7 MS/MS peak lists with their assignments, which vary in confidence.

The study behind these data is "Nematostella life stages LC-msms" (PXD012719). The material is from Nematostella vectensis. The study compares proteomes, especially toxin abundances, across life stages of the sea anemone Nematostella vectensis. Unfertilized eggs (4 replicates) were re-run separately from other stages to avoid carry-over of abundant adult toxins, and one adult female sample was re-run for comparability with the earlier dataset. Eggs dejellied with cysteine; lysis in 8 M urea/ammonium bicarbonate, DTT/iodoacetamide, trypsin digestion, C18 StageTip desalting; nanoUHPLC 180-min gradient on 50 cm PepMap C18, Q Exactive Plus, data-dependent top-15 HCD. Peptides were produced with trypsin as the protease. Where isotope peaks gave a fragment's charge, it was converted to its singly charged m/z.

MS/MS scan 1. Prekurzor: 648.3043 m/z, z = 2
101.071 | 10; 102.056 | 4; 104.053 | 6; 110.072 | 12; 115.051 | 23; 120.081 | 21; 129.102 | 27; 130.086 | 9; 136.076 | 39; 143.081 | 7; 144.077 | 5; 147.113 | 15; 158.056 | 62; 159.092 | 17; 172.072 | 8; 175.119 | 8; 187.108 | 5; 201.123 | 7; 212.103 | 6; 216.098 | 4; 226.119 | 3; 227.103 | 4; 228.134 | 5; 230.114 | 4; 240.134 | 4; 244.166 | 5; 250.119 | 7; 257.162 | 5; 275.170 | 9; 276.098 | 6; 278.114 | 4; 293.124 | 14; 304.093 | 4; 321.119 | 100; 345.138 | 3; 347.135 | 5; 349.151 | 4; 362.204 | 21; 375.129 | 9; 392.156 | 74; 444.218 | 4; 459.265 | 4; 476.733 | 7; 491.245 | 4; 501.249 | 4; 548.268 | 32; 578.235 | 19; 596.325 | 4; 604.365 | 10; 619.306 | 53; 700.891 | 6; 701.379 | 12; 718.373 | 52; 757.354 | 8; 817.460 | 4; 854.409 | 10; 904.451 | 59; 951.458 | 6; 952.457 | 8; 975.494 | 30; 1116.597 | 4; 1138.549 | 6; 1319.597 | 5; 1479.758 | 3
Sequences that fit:
1. [Carbamyl]-NYAWVAGESQK, fairly high, 90%
Modifications: carbamylation on the N-terminus
Bonds covered: 10 of 10
Neutral mass: 1294.594 Da
Fragment matches:
101.071 | 10 imm. Q; 102.056 | 4 imm. E; 104.053 | 6 unassigned; 110.072 | 12 unassigned; 115.051 | 23 unassigned; 120.081 | 21 unassigned; 129.102 | 27 y1-H2O; 130.086 | 9 y1-NH3; 136.076 | 39 imm. Y; 143.081 | 7 unassigned; 144.077 | 5 unassigned; 147.113 | 15 y1; 158.056 | 62 b1; 159.092 | 17 imm. W; 172.072 | 8 unassigned; 175.119 | 8 unassigned; 187.108 | 5 unassigned; 201.123 | 7 unassigned; 212.103 | 6 unassigned; 216.098 | 4 SQ internal; 226.119 | 3 unassigned; 227.103 | 4 unassigned; 228.134 | 5 VAG internal; 230.114 | 4 unassigned; 240.134 | 4 unassigned; 244.166 | 5 unassigned; 250.119 | 7 unassigned; 257.162 | 5 y2-H2O; 275.170 | 9 y2; 276.098 | 6 unassigned; 278.114 | 4 unassigned; 293.124 | 14 a2; 304.093 | 4 b2-NH3; 321.119 | 100 b2; 345.138 | 3 ESQ internal; 347.135 | 5 unassigned; 349.151 | 4 unassigned; 362.204 | 21 y3; 375.129 | 9 b3-NH3; 392.156 | 74 b3; 444.218 | 4 y8-NH3^2; 459.265 | 4 unassigned; 476.733 | 7 unassigned; 491.245 | 4 y4; 501.249 | 4 unassigned; 548.268 | 32 y5; 578.235 | 19 b4; 596.325 | 4 unassigned; 604.365 | 10 unassigned; 619.306 | 53 y6; 700.891 | 6 unassigned; 701.379 | 12 unassigned; 718.373 | 52 y7; 757.354 | 8 unassigned; 817.460 | 4 unassigned; 854.409 | 10 unassigned; 904.451 | 59 y8; 951.458 | 6 unassigned; 952.457 | 8 unassigned; 975.494 | 30 y9; 1116.597 | 4 unassigned; 1138.549 | 6 y10; 1319.597 | 5 unassigned; 1479.758 | 3 unassigned

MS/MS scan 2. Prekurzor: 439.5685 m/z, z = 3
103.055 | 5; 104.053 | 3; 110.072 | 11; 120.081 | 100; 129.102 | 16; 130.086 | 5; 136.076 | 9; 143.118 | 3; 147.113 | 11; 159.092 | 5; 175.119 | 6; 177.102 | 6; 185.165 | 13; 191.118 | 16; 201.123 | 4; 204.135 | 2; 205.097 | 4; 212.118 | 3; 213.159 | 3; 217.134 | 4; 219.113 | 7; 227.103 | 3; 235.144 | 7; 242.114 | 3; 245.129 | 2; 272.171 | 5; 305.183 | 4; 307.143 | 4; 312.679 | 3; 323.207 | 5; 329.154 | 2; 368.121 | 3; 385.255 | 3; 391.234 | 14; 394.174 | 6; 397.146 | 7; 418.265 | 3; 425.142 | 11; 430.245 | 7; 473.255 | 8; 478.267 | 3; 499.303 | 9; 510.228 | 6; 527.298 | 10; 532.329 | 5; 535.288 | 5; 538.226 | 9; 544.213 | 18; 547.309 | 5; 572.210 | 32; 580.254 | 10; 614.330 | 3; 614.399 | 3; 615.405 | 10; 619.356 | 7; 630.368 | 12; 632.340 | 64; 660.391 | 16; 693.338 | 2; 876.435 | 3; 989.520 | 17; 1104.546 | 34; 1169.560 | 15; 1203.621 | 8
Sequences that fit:
1. GFKPPPLWSC[Carbamidomethyl]K, fairly high, 90%
Modifications: carbamidomethylation on C10
Bonds covered: 8 of 10
Neutral mass: 1315.684 Da
Fragment matches:
103.055 | 5 unassigned; 104.053 | 3 unassigned; 110.072 | 11 unassigned; 120.081 | 100 imm. F; 129.102 | 16 y1-H2O; 130.086 | 5 y1-NH3; 136.076 | 9 unassigned; 143.118 | 3 unassigned; 147.113 | 11 y1; 159.092 | 5 imm. W; 175.119 | 6 unassigned; 177.102 | 6 a2; 185.165 | 13 unassigned; 191.118 | 16 unassigned; 201.123 | 4 unassigned; 204.135 | 2 unassigned; 205.097 | 4 b2; 212.118 | 3 unassigned; 213.159 | 3 unassigned; 217.134 | 4 unassigned; 219.113 | 7 unassigned; 227.103 | 3 unassigned; 235.144 | 7 unassigned; 242.114 | 3 unassigned; 245.129 | 2 unassigned; 272.171 | 5 unassigned; 305.183 | 4 unassigned; 307.143 | 4 y2; 312.679 | 3 b6^2; 323.207 | 5 KPP internal; 329.154 | 2 unassigned; 368.121 | 3 unassigned; 385.255 | 3 unassigned; 391.234 | 14 unassigned; 394.174 | 6 y3; 397.146 | 7 unassigned; 418.265 | 3 unassigned; 425.142 | 11 unassigned; 430.245 | 7 b4; 473.255 | 8 unassigned; 478.267 | 3 unassigned; 499.303 | 9 a5; 510.228 | 6 unassigned; 527.298 | 10 b5; 532.329 | 5 unassigned; 535.288 | 5 unassigned; 538.226 | 9 unassigned; 544.213 | 18 unassigned; 547.309 | 5 unassigned; 572.210 | 32 unassigned; 580.254 | 10 y4; 614.330 | 3 unassigned; 614.399 | 3 unassigned; 615.405 | 10 unassigned; 619.356 | 7 unassigned; 630.368 | 12 unassigned; 632.340 | 64 unassigned; 660.391 | 16 unassigned; 693.338 | 2 y5; 876.435 | 3 unassigned; 989.520 | 17 unassigned; 1104.546 | 34 unassigned; 1169.560 | 15 unassigned; 1203.621 | 8 unassigned

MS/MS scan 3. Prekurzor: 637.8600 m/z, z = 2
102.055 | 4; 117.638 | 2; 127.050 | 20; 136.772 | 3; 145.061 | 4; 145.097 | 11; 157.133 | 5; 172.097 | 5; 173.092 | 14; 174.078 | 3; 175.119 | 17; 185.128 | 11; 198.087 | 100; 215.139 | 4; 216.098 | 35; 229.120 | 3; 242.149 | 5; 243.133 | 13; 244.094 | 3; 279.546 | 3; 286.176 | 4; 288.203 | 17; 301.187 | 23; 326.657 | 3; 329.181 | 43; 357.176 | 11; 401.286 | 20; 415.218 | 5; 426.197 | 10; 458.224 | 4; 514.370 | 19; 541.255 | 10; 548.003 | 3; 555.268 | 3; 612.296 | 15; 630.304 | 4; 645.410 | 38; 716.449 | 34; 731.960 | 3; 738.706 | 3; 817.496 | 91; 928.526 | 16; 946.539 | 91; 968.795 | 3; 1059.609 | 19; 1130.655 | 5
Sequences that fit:
1. [Carbamyl]-TALETAMLLLR, fairly high, 90%
Modifications: carbamylation on the N-terminus
Bonds covered: 10 of 10
Neutral mass: 1273.705 Da
Fragment matches:
102.055 | 4 imm. E; 117.638 | 2 unassigned; 127.050 | 20 unassigned; 136.772 | 3 unassigned; 145.061 | 4 b1; 145.097 | 11 TA-CO internal; 157.133 | 5 AL-CO internal; 172.097 | 5 unassigned; 173.092 | 14 TA internal; 174.078 | 3 unassigned; 175.119 | 17 y1; 185.128 | 11 AL internal; 198.087 | 100 b2-H2O; 215.139 | 4 LE-CO internal; 216.098 | 35 b2; 229.120 | 3 unassigned; 242.149 | 5 unassigned; 243.133 | 13 LE internal; 244.094 | 3 unassigned; 279.546 | 3 unassigned; 286.176 | 4 unassigned; 288.203 | 17 y2; 301.187 | 23 a3; 326.657 | 3 unassigned; 329.181 | 43 b3; 357.176 | 11 unassigned; 401.286 | 20 y3; 415.218 | 5 ALET internal; 426.197 | 10 unassigned; 458.224 | 4 b4; 514.370 | 19 y4; 541.255 | 10 unassigned; 548.003 | 3 unassigned; 555.268 | 3 unassigned; 612.296 | 15 b6-H2O; 630.304 | 4 b6; 645.410 | 38 y5; 716.449 | 34 y6; 731.960 | 3 unassigned; 738.706 | 3 unassigned; 817.496 | 91 y7; 928.526 | 16 y8-H2O; 946.539 | 91 y8; 968.795 | 3 unassigned; 1059.609 | 19 unassigned; 1130.655 | 5 y10

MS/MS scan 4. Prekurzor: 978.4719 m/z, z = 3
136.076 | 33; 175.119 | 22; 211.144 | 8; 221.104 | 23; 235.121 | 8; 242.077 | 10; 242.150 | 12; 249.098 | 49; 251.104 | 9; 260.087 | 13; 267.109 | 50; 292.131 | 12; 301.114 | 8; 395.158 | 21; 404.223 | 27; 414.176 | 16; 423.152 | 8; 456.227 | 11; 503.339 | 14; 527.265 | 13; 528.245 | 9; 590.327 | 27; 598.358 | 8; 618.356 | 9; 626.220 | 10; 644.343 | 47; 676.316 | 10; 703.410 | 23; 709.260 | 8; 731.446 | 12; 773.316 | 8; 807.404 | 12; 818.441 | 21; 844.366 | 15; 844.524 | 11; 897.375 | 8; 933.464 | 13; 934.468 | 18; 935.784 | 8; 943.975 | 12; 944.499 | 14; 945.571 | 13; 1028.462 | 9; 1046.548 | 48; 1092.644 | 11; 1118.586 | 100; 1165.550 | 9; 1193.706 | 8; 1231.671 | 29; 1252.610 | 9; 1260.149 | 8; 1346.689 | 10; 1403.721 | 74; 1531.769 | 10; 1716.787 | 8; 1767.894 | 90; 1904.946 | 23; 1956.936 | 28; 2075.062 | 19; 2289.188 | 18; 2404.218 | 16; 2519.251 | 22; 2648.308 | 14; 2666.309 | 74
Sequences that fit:
1. EHFDDTIGIHPTC[Carbamidomethyl]SETFTLLDVTKR as its M+1 isotope, fairly high, 90%
Modifications: carbamidomethylation on C13
Bonds covered: 14 of 24
Neutral mass: 2932.394 Da (M+1 peak)
Fragment matches:
136.076 | 33 unassigned; 175.119 | 22 y1; 211.144 | 8 unassigned; 221.104 | 23 unassigned; 235.121 | 8 HP internal; 242.077 | 10 unassigned; 242.150 | 12 unassigned; 249.098 | 49 b2-H2O; 251.104 | 9 unassigned; 260.087 | 13 unassigned; 267.109 | 50 b2; 292.131 | 12 unassigned; 301.114 | 8 unassigned; 395.158 | 21 unassigned; 404.223 | 27 unassigned; 414.176 | 16 b3; 423.152 | 8 unassigned; 456.227 | 11 unassigned; 503.339 | 14 unassigned; 527.265 | 13 unassigned; 528.245 | 9 unassigned; 590.327 | 27 unassigned; 598.358 | 8 unassigned; 618.356 | 9 y5; 626.220 | 10 b5-H2O; 644.343 | 47 unassigned; 676.316 | 10 unassigned; 703.410 | 23 unassigned; 709.260 | 8 unassigned; 731.446 | 12 y6; 773.316 | 8 unassigned; 807.404 | 12 unassigned; 818.441 | 21 unassigned; 844.366 | 15 unassigned; 844.524 | 11 y7; 897.375 | 8 b8-H2O; 933.464 | 13 unassigned; 934.468 | 18 unassigned; 935.784 | 8 unassigned; 943.975 | 12 y16-H2O^2; 944.499 | 14 unassigned; 945.571 | 13 y8; 1028.462 | 9 b9; 1046.548 | 48 unassigned; 1092.644 | 11 y9; 1118.586 | 100 unassigned; 1165.550 | 9 unassigned; 1193.706 | 8 y10; 1231.671 | 29 unassigned; 1252.610 | 9 unassigned; 1260.149 | 8 unassigned; 1346.689 | 10 unassigned; 1403.721 | 74 unassigned; 1531.769 | 10 unassigned; 1716.787 | 8 unassigned; 1767.894 | 90 y15; 1904.946 | 23 y16; 1956.936 | 28 unassigned; 2075.062 | 19 y18; 2289.188 | 18 y20; 2404.218 | 16 y21; 2519.251 | 22 y22; 2648.308 | 14 y23-H2O; 2666.309 | 74 y23

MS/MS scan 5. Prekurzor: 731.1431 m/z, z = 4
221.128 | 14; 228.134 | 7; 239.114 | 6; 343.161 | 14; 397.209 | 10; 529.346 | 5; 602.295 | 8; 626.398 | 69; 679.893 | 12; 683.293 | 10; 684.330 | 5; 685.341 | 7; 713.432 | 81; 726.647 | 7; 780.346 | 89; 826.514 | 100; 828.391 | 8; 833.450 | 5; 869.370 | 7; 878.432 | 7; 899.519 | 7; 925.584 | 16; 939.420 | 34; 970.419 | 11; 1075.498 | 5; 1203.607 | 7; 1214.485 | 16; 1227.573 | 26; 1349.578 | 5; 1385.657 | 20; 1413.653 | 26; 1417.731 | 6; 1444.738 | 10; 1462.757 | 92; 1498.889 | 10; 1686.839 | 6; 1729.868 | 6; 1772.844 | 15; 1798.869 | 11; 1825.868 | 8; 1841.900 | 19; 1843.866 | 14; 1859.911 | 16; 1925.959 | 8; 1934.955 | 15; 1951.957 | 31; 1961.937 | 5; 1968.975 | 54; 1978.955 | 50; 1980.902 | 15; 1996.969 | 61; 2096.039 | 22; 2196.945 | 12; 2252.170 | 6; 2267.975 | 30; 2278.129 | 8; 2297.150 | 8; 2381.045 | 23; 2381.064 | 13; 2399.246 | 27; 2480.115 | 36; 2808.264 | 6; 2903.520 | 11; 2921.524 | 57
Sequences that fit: no confident match
Neutral mass: 2920.543 Da

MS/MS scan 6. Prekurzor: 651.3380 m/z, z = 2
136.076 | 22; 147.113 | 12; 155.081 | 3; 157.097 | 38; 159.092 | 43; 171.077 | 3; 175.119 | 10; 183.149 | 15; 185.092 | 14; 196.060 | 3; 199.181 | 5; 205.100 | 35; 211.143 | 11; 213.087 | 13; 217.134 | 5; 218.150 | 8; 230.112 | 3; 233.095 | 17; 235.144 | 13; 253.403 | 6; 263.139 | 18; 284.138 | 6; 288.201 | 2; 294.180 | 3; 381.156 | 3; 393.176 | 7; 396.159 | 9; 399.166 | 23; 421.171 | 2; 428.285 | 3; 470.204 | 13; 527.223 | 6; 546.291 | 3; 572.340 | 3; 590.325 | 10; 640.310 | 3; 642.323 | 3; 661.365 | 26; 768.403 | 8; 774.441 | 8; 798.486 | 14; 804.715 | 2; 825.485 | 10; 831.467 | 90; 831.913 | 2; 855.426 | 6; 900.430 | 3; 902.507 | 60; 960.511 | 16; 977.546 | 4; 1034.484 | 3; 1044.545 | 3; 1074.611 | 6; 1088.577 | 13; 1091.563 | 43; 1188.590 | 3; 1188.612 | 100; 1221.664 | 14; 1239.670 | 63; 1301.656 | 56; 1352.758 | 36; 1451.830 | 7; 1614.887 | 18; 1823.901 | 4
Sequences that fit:
1. DPWAGLANTSIR as its M+1 isotope, high, 99%
Modifications: none
Bonds covered: 8 of 11
Neutral mass: 1300.661 Da (M+1 peak)
Fragment matches:
136.076 | 22 unassigned; 147.113 | 12 unassigned; 155.081 | 3 unassigned; 157.097 | 38 unassigned; 159.092 | 43 imm. W; 171.077 | 3 unassigned; 175.119 | 10 y1; 183.149 | 15 unassigned; 185.092 | 14 a2; 196.060 | 3 unassigned; 199.181 | 5 unassigned; 205.100 | 35 unassigned; 211.143 | 11 unassigned; 213.087 | 13 b2; 217.134 | 5 unassigned; 218.150 | 8 unassigned; 230.112 | 3 unassigned; 233.095 | 17 unassigned; 235.144 | 13 unassigned; 253.403 | 6 unassigned; 263.139 | 18 unassigned; 284.138 | 6 unassigned; 288.201 | 2 y2; 294.180 | 3 unassigned; 381.156 | 3 b3-H2O; 393.176 | 7 unassigned; 396.159 | 9 unassigned; 399.166 | 23 b3; 421.171 | 2 unassigned; 428.285 | 3 unassigned; 470.204 | 13 b4; 527.223 | 6 b5; 546.291 | 3 unassigned; 572.340 | 3 unassigned; 590.325 | 10 y5; 640.310 | 3 b6; 642.323 | 3 prec-NH3^2; 661.365 | 26 y6; 768.403 | 8 unassigned; 774.441 | 8 y7; 798.486 | 14 unassigned; 804.715 | 2 unassigned; 825.485 | 10 unassigned; 831.467 | 90 y8; 831.913 | 2 unassigned; 855.426 | 6 unassigned; 900.430 | 3 unassigned; 902.507 | 60 y9; 960.511 | 16 unassigned; 977.546 | 4 unassigned; 1034.484 | 3 unassigned; 1044.545 | 3 unassigned; 1074.611 | 6 unassigned; 1088.577 | 13 y10; 1091.563 | 43 unassigned; 1188.590 | 3 unassigned; 1188.612 | 100 unassigned; 1221.664 | 14 unassigned; 1239.670 | 63 unassigned; 1301.656 | 56 unassigned; 1352.758 | 36 unassigned; 1451.830 | 7 unassigned; 1614.887 | 18 unassigned; 1823.901 | 4 unassigned

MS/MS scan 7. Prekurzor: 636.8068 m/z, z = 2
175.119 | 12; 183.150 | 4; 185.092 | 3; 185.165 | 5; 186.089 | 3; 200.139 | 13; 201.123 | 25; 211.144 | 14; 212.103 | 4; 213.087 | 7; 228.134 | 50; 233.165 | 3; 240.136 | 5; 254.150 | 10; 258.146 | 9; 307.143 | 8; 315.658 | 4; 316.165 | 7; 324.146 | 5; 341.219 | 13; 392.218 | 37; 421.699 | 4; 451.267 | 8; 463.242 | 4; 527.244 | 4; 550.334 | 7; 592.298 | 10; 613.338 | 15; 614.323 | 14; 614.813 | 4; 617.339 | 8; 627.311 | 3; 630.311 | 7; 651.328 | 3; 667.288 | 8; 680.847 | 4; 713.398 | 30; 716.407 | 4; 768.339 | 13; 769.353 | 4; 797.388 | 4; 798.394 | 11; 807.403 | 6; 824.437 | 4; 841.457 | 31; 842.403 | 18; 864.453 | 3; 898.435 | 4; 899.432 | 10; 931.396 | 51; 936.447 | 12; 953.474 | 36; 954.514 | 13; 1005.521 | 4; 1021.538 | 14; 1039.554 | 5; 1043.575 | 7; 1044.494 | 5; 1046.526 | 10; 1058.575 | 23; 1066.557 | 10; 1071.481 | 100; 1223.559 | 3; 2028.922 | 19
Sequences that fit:
1. SLGDTFSDLGMK as its M+2 isotope, fairly high, 85%
Modifications: none
Bonds covered: 4 of 11
Neutral mass: 1271.599 Da (M+2 peak)
Fragment matches:
175.119 | 12 unassigned; 183.150 | 4 unassigned; 185.092 | 3 unassigned; 185.165 | 5 unassigned; 186.089 | 3 unassigned; 200.139 | 13 unassigned; 201.123 | 25 b2; 211.144 | 14 unassigned; 212.103 | 4 unassigned; 213.087 | 7 unassigned; 228.134 | 50 unassigned; 233.165 | 3 unassigned; 240.136 | 5 b3-H2O; 254.150 | 10 unassigned; 258.146 | 9 b3; 307.143 | 8 unassigned; 315.658 | 4 unassigned; 316.165 | 7 unassigned; 324.146 | 5 unassigned; 341.219 | 13 unassigned; 392.218 | 37 unassigned; 421.699 | 4 unassigned; 451.267 | 8 unassigned; 463.242 | 4 unassigned; 527.244 | 4 unassigned; 550.334 | 7 unassigned; 592.298 | 10 unassigned; 613.338 | 15 unassigned; 614.323 | 14 unassigned; 614.813 | 4 unassigned; 617.339 | 8 unassigned; 627.311 | 3 unassigned; 630.311 | 7 unassigned; 651.328 | 3 unassigned; 667.288 | 8 unassigned; 680.847 | 4 unassigned; 713.398 | 30 unassigned; 716.407 | 4 unassigned; 768.339 | 13 unassigned; 769.353 | 4 unassigned; 797.388 | 4 y7; 798.394 | 11 y7 isotope; 807.403 | 6 unassigned; 824.437 | 4 unassigned; 841.457 | 31 unassigned; 842.403 | 18 unassigned; 864.453 | 3 unassigned; 898.435 | 4 y8; 899.432 | 10 y8 isotope; 931.396 | 51 unassigned; 936.447 | 12 unassigned; 953.474 | 36 unassigned; 954.514 | 13 unassigned; 1005.521 | 4 unassigned; 1021.538 | 14 unassigned; 1039.554 | 5 unassigned; 1043.575 | 7 unassigned; 1044.494 | 5 unassigned; 1046.526 | 10 unassigned; 1058.575 | 23 unassigned; 1066.557 | 10 unassigned; 1071.481 | 100 unassigned; 1223.559 | 3 unassigned; 2028.922 | 19 unassigned